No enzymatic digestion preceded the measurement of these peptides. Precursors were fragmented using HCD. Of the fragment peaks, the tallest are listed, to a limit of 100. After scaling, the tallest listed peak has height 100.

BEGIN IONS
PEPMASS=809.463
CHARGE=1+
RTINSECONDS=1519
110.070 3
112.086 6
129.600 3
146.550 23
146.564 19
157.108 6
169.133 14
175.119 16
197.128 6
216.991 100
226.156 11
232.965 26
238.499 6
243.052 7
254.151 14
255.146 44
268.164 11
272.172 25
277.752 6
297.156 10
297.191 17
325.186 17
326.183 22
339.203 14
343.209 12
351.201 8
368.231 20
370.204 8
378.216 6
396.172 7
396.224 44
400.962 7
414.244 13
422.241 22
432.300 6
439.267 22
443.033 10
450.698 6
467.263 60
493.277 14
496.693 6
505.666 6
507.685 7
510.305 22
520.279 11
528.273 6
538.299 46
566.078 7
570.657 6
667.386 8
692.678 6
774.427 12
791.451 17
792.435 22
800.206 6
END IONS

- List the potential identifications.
  AAGPVAAPR [near certain]

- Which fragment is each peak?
  467.26 -> b6, 538.30 -> b7, 396.22 -> b5, 272.17 -> y2, 792.44 -> precursor-NH3, 439.27 -> a6, 510.31 -> a7, 368.23 -> a5, 791.45 -> precursor-H2O, 325.19 -> AGPV internal, 175.12 -> y1, 254.15 -> GPV internal, 339.20 -> PVAA internal, 414.24 -> y4, 343.21 -> y3, 268.16 -> PVA internal, 297.16 -> b4, 667.39 -> y7, 112.09 -> imm. R-NH3, 378.22 -> b5-H2O, 157.11 -> y1-H2O

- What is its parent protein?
  Lysosomal amino acid transporter 1 homolog (SLC66A1, Q6ZP29), residues 151 to 159.